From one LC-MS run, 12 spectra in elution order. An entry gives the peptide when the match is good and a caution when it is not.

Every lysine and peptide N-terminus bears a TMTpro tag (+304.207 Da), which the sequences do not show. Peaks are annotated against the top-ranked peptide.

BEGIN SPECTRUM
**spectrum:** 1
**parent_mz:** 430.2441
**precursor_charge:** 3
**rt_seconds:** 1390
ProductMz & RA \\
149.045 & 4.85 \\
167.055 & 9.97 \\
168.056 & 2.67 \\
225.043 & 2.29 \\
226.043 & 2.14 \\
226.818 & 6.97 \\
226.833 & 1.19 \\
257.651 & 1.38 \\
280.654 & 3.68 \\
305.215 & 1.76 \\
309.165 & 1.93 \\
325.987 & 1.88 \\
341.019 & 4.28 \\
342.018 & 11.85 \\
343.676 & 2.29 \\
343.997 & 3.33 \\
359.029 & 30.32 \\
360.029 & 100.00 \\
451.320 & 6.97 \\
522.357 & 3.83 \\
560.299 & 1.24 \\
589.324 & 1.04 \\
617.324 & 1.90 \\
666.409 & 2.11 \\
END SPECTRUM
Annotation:
mz,ion
451.32,y1+ +K
522.36,y2+ +A
666.41,y4+ +GS
305.22,cleaved tag
Proposed sequence: M(+15.99)GNGSAK
Probability correct: 0.90
Alternatives: none found
Molecular formula: C41[13C]14H95N11[15N]4O17S | Theoretical neutral mass: 1287.7102 Da | Explained intensity: 7% | Backbone bonds with an ion: 3 of 6 | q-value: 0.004 | Protein match: Uncharacterized protein (Bd2195, Q6ML27) | Precursor neutral mass: 1287.710 Da

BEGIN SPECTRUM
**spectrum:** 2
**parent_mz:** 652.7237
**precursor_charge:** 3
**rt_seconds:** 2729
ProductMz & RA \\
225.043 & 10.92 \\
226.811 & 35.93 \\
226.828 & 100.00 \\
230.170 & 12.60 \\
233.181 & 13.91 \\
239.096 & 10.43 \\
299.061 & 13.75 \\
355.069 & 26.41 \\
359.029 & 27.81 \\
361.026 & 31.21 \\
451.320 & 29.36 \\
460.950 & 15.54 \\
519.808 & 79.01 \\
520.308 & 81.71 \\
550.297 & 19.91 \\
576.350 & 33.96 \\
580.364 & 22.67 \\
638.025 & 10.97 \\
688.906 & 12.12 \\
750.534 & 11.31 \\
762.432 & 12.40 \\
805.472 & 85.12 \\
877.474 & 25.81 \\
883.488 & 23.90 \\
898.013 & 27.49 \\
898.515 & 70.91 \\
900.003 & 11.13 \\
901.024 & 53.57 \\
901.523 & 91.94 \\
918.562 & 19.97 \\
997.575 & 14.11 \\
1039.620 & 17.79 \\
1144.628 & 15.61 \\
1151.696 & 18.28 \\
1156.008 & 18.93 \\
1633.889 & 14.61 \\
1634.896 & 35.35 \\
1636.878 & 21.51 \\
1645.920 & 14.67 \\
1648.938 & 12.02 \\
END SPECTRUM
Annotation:
mz,ion
451.32,y1+ +K
580.36,y2+ +E
805.47,y4+ +PQ
918.56,y5+ +I
519.81,b4++
1151.70,b5+ +I
576.35,b5++
688.91,b7++ +PQ
520.31,b4++ iso1
Proposed sequence: GEKDIPQEK
Probability correct: 0.95
Alternatives: none found
Molecular formula: C68[13C]21H149N15[15N]6O26 | Theoretical neutral mass: 1955.1509 Da | Explained intensity: 32% | Backbone bonds with an ion: 4 of 8 | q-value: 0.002 | Protein match: Putative periplasmic protease (Bd1271, Q6MNI3) | Precursor neutral mass: 1955.149 Da

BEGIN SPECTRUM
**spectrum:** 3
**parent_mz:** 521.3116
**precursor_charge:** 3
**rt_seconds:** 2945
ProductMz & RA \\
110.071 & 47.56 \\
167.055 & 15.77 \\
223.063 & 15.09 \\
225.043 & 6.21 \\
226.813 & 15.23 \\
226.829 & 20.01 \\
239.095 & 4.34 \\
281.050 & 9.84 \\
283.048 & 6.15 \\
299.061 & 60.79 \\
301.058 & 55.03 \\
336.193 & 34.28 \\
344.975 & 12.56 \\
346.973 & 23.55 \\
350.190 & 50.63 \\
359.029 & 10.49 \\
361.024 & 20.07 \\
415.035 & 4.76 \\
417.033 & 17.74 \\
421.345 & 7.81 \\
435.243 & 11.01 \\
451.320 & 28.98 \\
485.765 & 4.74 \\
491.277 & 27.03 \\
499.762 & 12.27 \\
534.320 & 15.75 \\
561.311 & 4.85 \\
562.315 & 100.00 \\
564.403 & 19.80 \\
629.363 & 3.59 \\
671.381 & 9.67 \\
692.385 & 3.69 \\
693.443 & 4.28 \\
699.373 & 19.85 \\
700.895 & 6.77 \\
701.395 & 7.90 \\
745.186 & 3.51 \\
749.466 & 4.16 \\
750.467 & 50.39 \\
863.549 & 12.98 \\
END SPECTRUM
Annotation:
mz,ion
451.32,y1+ +K
564.40,y2+ +L
693.44,y3+ +E
750.47,y4+ +G
863.55,y5+ +I
491.28,b2+ +GE
562.32,b3+ +A
699.37,b4+ +H
350.19,b4++
435.24,b6++ +IG
499.76,b7++ +E
534.32,a3+
671.38,a4+
110.07,Imm-H
Proposed sequence: GEAHIGELK
Probability correct: 0.99
Alternatives: none found
Molecular formula: C57[13C]14H118N14[15N]4O20 | Theoretical neutral mass: 1560.9121 Da | Explained intensity: 52% | Backbone bonds with an ion: 7 of 8 | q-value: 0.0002 | Protein match: Ribonuclease Y 1 (rny1, Q6MNQ3) | Precursor neutral mass: 1560.913 Da

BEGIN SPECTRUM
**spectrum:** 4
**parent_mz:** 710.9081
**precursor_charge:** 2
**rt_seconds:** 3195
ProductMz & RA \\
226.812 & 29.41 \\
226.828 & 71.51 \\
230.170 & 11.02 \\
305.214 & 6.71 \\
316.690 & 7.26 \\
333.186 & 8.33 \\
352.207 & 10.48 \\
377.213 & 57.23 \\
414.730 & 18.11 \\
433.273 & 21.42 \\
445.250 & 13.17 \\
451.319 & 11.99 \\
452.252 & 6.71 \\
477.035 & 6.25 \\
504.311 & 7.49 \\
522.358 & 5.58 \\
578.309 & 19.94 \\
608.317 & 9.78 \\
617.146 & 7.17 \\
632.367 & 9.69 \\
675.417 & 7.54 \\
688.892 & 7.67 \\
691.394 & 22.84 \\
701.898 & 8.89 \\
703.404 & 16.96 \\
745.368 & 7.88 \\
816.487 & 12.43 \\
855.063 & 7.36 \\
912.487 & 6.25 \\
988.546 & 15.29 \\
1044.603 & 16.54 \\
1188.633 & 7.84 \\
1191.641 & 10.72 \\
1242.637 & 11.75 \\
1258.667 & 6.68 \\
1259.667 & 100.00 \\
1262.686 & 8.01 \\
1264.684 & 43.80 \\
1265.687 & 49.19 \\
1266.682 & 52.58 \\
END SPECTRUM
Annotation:
mz,ion
377.21,y3+ +TTR
988.55,y9+
433.27,b1+ +Q
504.31,b2+ +A
632.37,b3+ +Q
703.40,b4+ +A
816.49,b5+ +L
1044.60,b7+ +LD
701.90,prec-H2O++
305.21,cleaved tag
Proposed sequence: QAQALLDTTR
Probability correct: 0.99
Alternatives: none found
Molecular formula: C54[13C]7H106N16[15N]2O20 | Theoretical neutral mass: 1419.8006 Da | Explained intensity: 23% | Backbone bonds with an ion: 6 of 9 | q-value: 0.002 | Protein match: ABC-type lipoprotein transporter, permease protein (lolC2, Q6MIJ1) | Precursor neutral mass: 1419.802 Da

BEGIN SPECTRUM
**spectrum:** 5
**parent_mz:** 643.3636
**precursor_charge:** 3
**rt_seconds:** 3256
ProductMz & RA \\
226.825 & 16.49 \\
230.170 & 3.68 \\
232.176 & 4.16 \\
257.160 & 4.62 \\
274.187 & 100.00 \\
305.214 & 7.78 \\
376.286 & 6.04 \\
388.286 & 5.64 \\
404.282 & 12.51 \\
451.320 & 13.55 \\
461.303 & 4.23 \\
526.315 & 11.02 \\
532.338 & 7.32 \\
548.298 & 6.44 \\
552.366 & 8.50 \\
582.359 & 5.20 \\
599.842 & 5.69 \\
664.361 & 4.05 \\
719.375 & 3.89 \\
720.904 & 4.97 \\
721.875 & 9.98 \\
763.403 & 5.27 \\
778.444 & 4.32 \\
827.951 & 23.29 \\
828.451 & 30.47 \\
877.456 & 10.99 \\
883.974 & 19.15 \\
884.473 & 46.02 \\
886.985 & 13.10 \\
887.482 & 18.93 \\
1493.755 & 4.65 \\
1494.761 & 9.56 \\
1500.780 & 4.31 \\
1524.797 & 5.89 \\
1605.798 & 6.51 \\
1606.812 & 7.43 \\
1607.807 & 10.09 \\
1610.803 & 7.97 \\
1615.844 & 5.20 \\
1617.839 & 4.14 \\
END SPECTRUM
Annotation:
mz,ion
274.19,y2+ +VR
526.32,y6++
1524.80,y11+
404.28,b1+ +V
461.30,b2+ +G
532.34,b3+ +A
877.46,b6+ +TED
720.90,b8++ +MK
827.95,b10++ +VD
257.16,y2-NH3+
376.29,a1+
778.44,DMKV internal
305.21,cleaved tag
828.45,b10++ iso1
Proposed sequence: VGATEDMKVDVR
Probability correct: 0.99
Alternatives: none found
Molecular formula: C70[13C]14H144N18[15N]4O26S | Theoretical neutral mass: 1927.0694 Da | Explained intensity: 48% | Backbone bonds with an ion: 6 of 11 | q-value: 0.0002 | Protein match: Regulator protein pilR (pilR, Q6MMW0) | Precursor neutral mass: 1927.069 Da

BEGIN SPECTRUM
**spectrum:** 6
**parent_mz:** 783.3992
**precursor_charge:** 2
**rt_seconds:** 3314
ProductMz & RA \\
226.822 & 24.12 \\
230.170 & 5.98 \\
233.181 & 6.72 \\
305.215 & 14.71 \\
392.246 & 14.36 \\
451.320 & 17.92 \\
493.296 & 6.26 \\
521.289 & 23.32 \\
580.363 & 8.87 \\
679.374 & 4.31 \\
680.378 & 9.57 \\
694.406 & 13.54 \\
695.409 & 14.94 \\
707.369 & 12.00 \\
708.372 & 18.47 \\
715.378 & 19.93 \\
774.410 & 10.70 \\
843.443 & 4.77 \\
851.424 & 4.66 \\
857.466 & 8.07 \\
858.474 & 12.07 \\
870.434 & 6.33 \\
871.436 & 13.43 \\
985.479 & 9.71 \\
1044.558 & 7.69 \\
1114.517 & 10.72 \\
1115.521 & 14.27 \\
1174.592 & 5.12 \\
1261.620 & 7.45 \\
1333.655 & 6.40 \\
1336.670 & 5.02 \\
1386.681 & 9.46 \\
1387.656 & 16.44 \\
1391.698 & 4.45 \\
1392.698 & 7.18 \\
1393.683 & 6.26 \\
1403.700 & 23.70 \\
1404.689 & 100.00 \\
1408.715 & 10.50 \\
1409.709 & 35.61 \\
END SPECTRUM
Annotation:
mz,ion
715.38,y5+
851.42,b5+
1115.52,b7+ +TY
1391.70,b9+ +YI
305.22,cleaved tag
1392.70,b9+ iso1
Proposed sequence: GPYNDTYYIR
Probability correct: 0.90
Alternatives: none found
Molecular formula: C66[13C]7H105N15[15N]2O21 | Theoretical neutral mass: 1564.7846 Da | Explained intensity: 12% | Backbone bonds with an ion: 3 of 9 | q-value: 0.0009 | Protein match: Putative secreted protein (Bd2850, Q6MJD0) | Precursor neutral mass: 1564.784 Da
Apparently also in the isolation window: SEWYNEK, charge 2, m/z 782.42; its peaks: y1+ 451.32, b2+ 521.29, y2+ 580.36, y3+ 694.41, b3+ 707.37, y4+ 857.47, b4+ 870.43

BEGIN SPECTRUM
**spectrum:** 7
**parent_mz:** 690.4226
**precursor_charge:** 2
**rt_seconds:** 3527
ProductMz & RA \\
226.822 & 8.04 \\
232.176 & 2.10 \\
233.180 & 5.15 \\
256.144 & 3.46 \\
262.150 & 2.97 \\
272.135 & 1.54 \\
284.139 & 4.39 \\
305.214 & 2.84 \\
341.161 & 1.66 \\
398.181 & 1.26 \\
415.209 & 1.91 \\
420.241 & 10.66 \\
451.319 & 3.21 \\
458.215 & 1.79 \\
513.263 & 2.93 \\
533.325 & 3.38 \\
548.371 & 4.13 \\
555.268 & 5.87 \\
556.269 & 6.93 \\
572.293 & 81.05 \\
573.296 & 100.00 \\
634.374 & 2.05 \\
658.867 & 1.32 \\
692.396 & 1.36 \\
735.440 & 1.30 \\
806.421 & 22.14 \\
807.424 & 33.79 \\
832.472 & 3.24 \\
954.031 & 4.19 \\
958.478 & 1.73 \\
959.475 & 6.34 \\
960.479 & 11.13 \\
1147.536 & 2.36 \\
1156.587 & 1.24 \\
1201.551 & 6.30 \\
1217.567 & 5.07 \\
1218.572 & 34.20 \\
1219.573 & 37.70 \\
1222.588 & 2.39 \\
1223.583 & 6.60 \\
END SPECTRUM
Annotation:
mz,ion
451.32,y1+ +K
548.37,y2+ +P
420.24,b1+ +D
533.33,b2+ +L
832.47,b5+ +ADI
305.21,cleaved tag
Proposed sequence: DLADIPK
Probability correct: 0.45
Alternatives: DIADIPK (prob. 0.45)
Leucine and isoleucine cannot be told apart here.
Precursor neutral mass: 1378.831 Da
Apparently also in the isolation window: DLTGDPWGGR, charge 2, m/z 689.36; its peaks: y5+ 572.29, b3+ 634.37, b5+ 806.42, y9+ 958.48

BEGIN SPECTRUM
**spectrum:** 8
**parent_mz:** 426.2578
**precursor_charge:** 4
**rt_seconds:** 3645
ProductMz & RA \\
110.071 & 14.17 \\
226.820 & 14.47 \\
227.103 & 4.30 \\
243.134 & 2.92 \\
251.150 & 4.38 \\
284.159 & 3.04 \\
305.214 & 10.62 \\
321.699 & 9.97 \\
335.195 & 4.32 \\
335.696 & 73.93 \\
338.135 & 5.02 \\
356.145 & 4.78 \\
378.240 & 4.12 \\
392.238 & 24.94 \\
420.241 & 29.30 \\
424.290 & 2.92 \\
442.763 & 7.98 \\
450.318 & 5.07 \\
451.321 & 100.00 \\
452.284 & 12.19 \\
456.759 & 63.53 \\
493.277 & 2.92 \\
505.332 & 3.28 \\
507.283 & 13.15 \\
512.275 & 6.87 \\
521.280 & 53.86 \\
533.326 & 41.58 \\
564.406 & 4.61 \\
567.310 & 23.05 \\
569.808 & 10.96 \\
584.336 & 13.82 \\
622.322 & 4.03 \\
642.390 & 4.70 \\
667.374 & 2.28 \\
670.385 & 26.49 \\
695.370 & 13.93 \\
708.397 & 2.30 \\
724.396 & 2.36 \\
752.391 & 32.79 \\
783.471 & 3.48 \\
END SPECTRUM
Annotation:
mz,ion
451.32,y1+ +K
564.41,y2+ +I
420.24,b1+ +D
533.33,b2+ +I
670.39,b3+ +H
335.70,b3++
783.47,b4+ +L
392.24,b4++
456.76,b5++ +E
521.28,b6++ +E
569.81,b7++ +P
512.28,b6-H2O++
505.33,a2+
642.39,a3+
227.10,EP internal
243.13,LE internal
251.15,IH internal
338.14,EEP-H2O internal
356.15,EEP internal
493.28,IHLE internal
110.07,Imm-H
305.21,cleaved tag
Proposed sequence: DIHLEEPIK
Probability correct: 0.99
Alternatives: none found
Molecular formula: C65[13C]14H130N14[15N]4O22 | Theoretical neutral mass: 1700.9958 Da | Explained intensity: 74% | Backbone bonds with an ion: 8 of 8 | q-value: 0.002 | Protein match: Large ribosomal subunit protein bL9 (rplI, Q6MRP1) | Precursor neutral mass: 1701.002 Da

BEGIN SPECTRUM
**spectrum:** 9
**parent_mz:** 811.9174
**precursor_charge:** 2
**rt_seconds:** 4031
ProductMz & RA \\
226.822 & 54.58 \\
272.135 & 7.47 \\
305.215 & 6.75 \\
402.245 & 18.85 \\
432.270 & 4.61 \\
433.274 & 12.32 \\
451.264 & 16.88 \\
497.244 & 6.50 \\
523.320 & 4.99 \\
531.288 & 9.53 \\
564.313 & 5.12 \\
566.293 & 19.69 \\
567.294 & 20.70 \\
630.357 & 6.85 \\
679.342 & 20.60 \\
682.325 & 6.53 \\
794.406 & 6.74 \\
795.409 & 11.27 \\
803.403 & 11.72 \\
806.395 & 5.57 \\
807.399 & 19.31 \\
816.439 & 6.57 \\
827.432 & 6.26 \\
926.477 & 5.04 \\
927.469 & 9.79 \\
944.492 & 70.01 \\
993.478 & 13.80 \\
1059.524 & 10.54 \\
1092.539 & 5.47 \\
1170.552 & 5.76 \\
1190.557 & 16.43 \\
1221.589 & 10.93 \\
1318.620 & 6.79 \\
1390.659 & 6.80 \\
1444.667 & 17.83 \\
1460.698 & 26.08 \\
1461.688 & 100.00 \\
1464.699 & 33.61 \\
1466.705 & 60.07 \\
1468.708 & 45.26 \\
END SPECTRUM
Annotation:
mz,ion
402.25,y3+ +LNR
531.29,y4+ +E
630.36,y5+ +V
816.44,y6+ +W
944.49,y7+ +Q
1059.52,y8+ +D
1190.56,y9+ +M
433.27,b1+ +Q
564.31,b2+ +M
679.34,b3+ +D
807.40,b4+ +Q
993.48,b5+ +W
1092.54,b6+ +V
1221.59,b7+ +E
272.14,y2-NH3+
926.48,y7-H2O+
927.47,y7-NH3+
803.40,prec-NH3++
305.22,cleaved tag
Proposed sequence: QMDQWVELNR
Probability correct: 0.99
Alternatives: none found
Molecular formula: C64[13C]7H112N18[15N]2O21S | Theoretical neutral mass: 1621.8207 Da | Explained intensity: 36% | Backbone bonds with an ion: 7 of 9 | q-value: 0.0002 | Protein match: Uncharacterized protein (Bd2058, Q6MLF3) | Precursor neutral mass: 1621.820 Da

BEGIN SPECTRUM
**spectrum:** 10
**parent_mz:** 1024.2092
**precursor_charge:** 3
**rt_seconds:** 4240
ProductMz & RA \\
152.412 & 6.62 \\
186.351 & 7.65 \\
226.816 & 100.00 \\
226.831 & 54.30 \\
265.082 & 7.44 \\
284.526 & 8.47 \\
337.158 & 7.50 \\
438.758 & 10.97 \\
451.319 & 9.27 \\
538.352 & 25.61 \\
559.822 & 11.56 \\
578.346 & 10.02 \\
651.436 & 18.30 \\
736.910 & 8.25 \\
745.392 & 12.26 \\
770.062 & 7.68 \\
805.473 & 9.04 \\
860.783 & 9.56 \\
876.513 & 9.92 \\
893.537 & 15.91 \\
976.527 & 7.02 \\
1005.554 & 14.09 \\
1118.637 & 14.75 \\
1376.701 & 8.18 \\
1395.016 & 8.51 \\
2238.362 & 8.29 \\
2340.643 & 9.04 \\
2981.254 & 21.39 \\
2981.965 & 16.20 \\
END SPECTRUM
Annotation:
mz,ion
451.32,y1+ +K
538.35,y2+ +S
651.44,y3+ +I
893.54,y5+ +NQ
578.35,b3+ +VSS
805.47,b5+ +LN
876.51,b6+ +A
1005.55,b7+ +E
1118.64,b8+ +I
438.76,y5-NH3++
Proposed sequence: VSSLNAEIASASEEQSNGVNQISK
Probability correct: 0.90
Alternatives: none found
Molecular formula: C116[13C]14H218N32[15N]4O48 | Theoretical neutral mass: 3069.6075 Da | Explained intensity: 30% | Backbone bonds with an ion: 9 of 23 | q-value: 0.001 | Protein match: Putative methyl accepting chemotaxis protein (Bd1340, Q6MNB9) | Precursor neutral mass: 3069.606 Da

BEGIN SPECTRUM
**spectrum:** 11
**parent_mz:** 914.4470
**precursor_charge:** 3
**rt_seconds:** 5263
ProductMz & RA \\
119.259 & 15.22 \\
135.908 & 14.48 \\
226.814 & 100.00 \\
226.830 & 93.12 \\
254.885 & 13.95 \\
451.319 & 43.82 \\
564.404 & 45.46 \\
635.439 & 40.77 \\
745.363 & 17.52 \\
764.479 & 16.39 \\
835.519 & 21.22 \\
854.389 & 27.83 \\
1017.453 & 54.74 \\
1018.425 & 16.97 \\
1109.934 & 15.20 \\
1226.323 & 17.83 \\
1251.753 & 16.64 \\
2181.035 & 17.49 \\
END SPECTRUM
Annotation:
mz,ion
451.32,y1+ +K
564.40,y2+ +L
635.44,y3+ +A
764.48,y4+ +E
835.52,y5+ +A
854.39,b5+
1017.45,b6+ +Y
Proposed sequence: M(+15.99)GSEEYWDM(+15.99)AEGALAEALK
Probability correct: 0.90
Alternatives: none found
Molecular formula: C107[13C]14H187N23[15N]4O40S2 | Theoretical neutral mass: 2740.3221 Da | Explained intensity: 43% | Backbone bonds with an ion: 7 of 18 | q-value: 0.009 | Protein match: Threonine--tRNA ligase (thrS, Q6MML0) | Precursor neutral mass: 2740.319 Da

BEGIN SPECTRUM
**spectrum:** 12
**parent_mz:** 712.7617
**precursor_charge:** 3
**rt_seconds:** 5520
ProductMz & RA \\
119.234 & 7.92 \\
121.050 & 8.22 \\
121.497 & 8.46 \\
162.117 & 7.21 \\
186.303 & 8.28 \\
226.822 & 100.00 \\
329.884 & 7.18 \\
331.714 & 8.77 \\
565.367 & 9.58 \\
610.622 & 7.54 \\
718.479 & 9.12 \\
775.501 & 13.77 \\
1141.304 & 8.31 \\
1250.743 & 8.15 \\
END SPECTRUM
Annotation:
mz,ion
718.48,y4+
565.37,b2+ +FL
775.50,b4+ +PL
Proposed sequence: FLPLWDGTIAPAVK
Probability correct: 0.60
Alternatives: something unlisted (prob. 0.40)
Precursor neutral mass: 2135.263 Da

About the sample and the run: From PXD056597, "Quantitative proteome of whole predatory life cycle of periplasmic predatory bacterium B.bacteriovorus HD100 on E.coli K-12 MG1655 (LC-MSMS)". Species: Bdellovibrio bacteriovorus HD100. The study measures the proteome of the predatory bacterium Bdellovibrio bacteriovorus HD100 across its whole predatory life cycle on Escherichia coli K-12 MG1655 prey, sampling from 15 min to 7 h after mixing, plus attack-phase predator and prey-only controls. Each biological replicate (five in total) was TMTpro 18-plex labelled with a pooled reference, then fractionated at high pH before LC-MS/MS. Recorded for this sample: strain: HD100 and K-12 MG1655; material: cell pellet; genotype: wild type; medium: Ca/HEPES buffer. Digestion enzyme: trypsin. These spectra were measured on Orbitrap Fusion Lumos.